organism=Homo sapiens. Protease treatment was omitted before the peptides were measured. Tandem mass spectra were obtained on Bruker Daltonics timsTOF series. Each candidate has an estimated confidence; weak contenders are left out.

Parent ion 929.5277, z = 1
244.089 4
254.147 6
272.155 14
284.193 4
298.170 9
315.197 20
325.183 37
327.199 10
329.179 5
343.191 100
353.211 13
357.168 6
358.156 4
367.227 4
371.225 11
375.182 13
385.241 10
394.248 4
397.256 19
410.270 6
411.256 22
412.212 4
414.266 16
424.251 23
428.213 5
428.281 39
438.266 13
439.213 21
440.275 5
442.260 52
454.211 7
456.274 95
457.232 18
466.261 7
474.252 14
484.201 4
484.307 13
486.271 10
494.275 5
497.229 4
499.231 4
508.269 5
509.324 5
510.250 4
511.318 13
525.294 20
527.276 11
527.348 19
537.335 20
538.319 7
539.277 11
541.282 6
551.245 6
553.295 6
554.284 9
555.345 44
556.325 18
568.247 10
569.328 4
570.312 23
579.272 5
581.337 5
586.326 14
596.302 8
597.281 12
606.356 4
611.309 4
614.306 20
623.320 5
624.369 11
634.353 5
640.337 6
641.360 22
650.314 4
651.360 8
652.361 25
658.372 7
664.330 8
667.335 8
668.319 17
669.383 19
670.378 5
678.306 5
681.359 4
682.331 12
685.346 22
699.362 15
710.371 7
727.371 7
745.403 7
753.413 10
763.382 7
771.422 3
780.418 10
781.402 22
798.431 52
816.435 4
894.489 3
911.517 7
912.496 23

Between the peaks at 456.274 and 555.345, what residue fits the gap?
The separation is 99.071, consistent with valine (V) at residue mass 99.068.

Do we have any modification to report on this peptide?
No.

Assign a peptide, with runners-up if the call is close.
- IASAIVNEL (confidence 99%)

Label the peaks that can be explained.
int. NE: 244.089
b3: 272.155
int. AIV: 284.193
a4: 315.197
b4-H2O: 325.183
int. IVN: 327.199
b4: 343.191
y3-H2O: 357.168
int. SAIV: 371.225
y3: 375.182
a5: 428.281
b5-H2O: 438.266
b5: 456.274
y4-NH3: 457.232
y4: 474.252
a6: 527.348
b6-H2O: 537.335
b6: 555.345
y5-H2O: 569.328
y5-NH3: 570.312
y6-H2O: 640.337
y6-NH3: 641.360
b7-H2O: 651.360
b7-NH3: 652.361
y6: 658.372
b7: 669.383
b7 13C: 670.378
y7-H2O: 727.371
y7: 745.403
b8-H2O: 780.418
b8-NH3: 781.402
b8: 798.431
y8: 816.435
parent-H2O: 911.517
parent-NH3: 912.496

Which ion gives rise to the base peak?
The signal at m/z 343.191 is annotated b4: the first 4 residues (IASA), charge 1+.

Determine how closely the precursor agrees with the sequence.
m/z calculated: 929.5302. Resulting error: -2.7 ppm.

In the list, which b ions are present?
b3, b4, b5, b6, b7 and b8.